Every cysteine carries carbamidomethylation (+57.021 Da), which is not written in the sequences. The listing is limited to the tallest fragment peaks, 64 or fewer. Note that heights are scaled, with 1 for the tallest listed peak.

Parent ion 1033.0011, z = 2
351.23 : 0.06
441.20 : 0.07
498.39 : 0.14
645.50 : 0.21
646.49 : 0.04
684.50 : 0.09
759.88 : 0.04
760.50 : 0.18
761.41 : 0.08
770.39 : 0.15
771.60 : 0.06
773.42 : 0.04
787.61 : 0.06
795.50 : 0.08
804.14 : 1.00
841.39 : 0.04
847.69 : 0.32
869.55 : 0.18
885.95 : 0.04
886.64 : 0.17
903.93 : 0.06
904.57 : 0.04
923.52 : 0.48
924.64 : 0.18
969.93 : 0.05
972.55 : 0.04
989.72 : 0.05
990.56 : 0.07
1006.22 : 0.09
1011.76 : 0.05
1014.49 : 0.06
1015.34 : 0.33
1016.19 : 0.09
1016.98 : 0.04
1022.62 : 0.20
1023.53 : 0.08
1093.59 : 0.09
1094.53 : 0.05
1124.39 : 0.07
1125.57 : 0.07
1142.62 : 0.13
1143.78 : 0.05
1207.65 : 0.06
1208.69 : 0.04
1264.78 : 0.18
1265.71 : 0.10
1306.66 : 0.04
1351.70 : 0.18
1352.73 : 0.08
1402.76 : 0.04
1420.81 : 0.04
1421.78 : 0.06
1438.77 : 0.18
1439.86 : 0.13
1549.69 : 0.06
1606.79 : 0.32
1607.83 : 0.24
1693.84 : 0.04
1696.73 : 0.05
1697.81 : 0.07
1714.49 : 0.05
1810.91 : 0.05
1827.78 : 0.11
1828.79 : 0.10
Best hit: EELSPASSGNAVYDFFIGR(+6.02) - 0.99
Mods: a heavy SILAC label on R19; Chemical formula: C86[13C]6H135N23O31; Matched intensity: 74%; Protein's organism: Mus musculus; Observed mass: 2063.988 Da; Residues the ladder does not order: P5-A6, G18-R19
Annotation: 804.14 (y(15)^2); 923.52 (y(7)); 847.69 (y(16)^2); 1606.79 (y(15)); 1607.83 (y(15)+i); 645.50 (y(5)); 1022.62 (y(8)); 760.50 (y(6)); 1351.70 (y(12)); 1264.78 (y(11)); 1438.77 (y(13)); 924.64 (y(7)+i); 498.39 (y(4)); 1439.86 (y(13)+i); 1142.62 (b(12)); 1827.78 (b(17)); 1828.79 (b(17)+i); 1265.71 (y(11)+i); 1093.59 (y(9)); 1023.53 (y(8)+i); 761.41 (y(6)+i); 1352.73 (y(12)+i); 1697.81 (b(16)-NH3); 441.20 (b(4)-H2O); 1207.65 (y(10)); 903.93 (y(17)^2); 351.23 (y(3)); 1549.69 (b(15)-H2O); 1421.78 (y(13)-NH3); 1143.78 (b(12)+i); 1810.91 (b(17)-NH3); 1094.53 (y(9)+i); 1696.73 (b(16)-H2O); 1208.69 (y(10)+i); 1693.84 (y(16)); 773.42 (a(8)); 972.55 (b(10)); 646.49 (y(5)+i); 1402.76 (b(14)-H2O); 841.39 (b(9)-NH3)

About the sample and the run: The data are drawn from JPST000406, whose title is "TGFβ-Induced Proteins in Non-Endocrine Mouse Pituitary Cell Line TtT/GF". Taxon: Mus musculus. Protease for the digest: trypsin. Source instrument: LTQ Orbitrap. Fragment m/z values are accurate only to about 0.5.